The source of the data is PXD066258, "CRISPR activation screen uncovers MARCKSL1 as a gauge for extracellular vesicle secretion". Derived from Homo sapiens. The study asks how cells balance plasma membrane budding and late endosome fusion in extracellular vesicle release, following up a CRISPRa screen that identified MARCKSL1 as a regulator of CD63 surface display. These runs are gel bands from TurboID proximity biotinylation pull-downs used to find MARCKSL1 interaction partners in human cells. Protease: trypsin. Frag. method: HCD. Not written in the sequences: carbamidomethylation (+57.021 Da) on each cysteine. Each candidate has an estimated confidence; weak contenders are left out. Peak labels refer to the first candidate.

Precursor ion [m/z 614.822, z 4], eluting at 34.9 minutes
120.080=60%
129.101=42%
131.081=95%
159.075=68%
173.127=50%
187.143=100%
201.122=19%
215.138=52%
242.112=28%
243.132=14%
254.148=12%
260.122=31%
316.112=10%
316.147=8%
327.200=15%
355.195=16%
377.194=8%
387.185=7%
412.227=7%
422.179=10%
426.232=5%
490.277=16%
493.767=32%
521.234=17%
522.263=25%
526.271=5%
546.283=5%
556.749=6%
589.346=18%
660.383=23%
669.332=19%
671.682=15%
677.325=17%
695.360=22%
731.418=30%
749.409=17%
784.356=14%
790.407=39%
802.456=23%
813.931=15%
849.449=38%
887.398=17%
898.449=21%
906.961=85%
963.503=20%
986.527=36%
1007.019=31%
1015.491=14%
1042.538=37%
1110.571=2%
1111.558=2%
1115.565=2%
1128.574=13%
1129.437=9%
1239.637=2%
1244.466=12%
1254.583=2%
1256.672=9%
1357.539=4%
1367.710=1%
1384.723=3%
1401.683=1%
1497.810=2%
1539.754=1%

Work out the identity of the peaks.
129.101 -> y1-H2O; 131.081 -> a2; 159.075 -> b2; 173.127 -> SI-CO internal; 187.143 -> TL-CO internal; 201.122 -> SI internal; 215.138 -> TL internal; 242.112 -> b3-H2O; 243.132 -> EL internal; 260.122 -> b3; 316.112 -> DAE internal; 316.147 -> SID internal; 355.195 -> b4-H2O; 387.185 -> ASID internal; 412.227 -> y3; 426.232 -> b5-H2O; 526.271 -> y4; 671.682 -> y17^3+; 695.360 -> y18^3+; 749.409 -> y12^2+; 813.931 -> y13^2+; 849.449 -> y14^2+; 887.398 -> y7; 898.449 -> y15-NH3^2+; 906.961 -> y15^2+; 963.503 -> y16^2+; 1007.019 -> y17^2+; 1015.491 -> y8; 1042.538 -> y18^2+; 1110.571 -> y9-H2O; 1111.558 -> y9-NH3; 1128.574 -> y9; 1239.637 -> y10-NH3; 1256.672 -> y10; 1367.710 -> y11-NH3; 1384.723 -> y11; 1497.810 -> y12

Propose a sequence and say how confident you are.
1) SATLASIDAELQKLKEMTNHQK - very strong